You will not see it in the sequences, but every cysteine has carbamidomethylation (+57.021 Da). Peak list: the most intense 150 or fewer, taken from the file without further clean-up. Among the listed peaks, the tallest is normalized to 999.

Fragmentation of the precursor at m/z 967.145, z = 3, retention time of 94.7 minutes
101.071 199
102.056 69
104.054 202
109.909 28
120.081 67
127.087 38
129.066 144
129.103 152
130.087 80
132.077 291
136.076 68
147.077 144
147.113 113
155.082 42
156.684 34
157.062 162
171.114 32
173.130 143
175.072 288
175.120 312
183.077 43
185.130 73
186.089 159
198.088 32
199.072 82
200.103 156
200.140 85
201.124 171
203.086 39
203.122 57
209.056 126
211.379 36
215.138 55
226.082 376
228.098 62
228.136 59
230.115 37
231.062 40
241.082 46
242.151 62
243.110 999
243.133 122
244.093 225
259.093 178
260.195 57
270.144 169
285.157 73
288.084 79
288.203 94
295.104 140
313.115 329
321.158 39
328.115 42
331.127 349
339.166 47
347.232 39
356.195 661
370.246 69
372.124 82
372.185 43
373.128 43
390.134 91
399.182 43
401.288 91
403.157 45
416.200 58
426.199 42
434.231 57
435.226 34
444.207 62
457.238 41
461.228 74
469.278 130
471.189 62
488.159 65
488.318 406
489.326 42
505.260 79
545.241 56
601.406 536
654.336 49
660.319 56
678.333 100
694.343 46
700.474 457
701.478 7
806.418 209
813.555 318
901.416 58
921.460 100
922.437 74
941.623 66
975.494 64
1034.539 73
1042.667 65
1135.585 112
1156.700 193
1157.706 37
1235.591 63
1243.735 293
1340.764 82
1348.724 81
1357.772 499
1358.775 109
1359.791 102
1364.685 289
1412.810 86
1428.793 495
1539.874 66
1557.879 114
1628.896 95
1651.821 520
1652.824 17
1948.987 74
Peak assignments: 147.11 (y1 +K); 260.20 (y2 +I); 347.23 (y3 +S); 678.33 (y6 +TDD); 806.42 (y7 +K); 921.46 (y8 +D); 461.23 (y8++); 1034.54 (y9 +I); 1135.59 (y10 +T); 1364.69 (y12 +TQ); 175.07 (b2 +SS); 129.10 (y1-H2O); 130.09 (y1-NH3); 660.32 (y6-H2O); 157.06 (b2-H2O); 244.09 (b3-H2O); 331.13 (b4-H2O); 444.21 (b5-H2O); 147.08 (a2); 101.07 (immonium Q); 102.06 (immonium E); 104.05 (immonium M)
Assignment: SSSSIEEM(ox)VANIASITQTIDKTDDSIK
Assignment confidence: probable
Molecular formula: C119H203N31O50S; Monoisotopic mass: 2898.4016 Da; Explained intensity: 21%; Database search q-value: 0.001
Probably mixed in: NQILNQSGTAMLAQANSNTQLVLSLLR, 3+, precursor 966.86. Ions: 175.12 (y1); 243.11 (b2); 288.20 (y2); 356.20 (b3); 401.29 (y3); 469.28 (b4); 488.32 (y4); 601.41 (y5); 700.47 (y6); 813.56 (y7); 1042.67 (y9); 1156.70 (y10); 1243.74 (y11); 1357.77 (y12)

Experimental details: Recorded for this sample: organism: Treponema sp. T19; material: cell pellet. Proteins were digested with trypsin. Run on Q Exactive.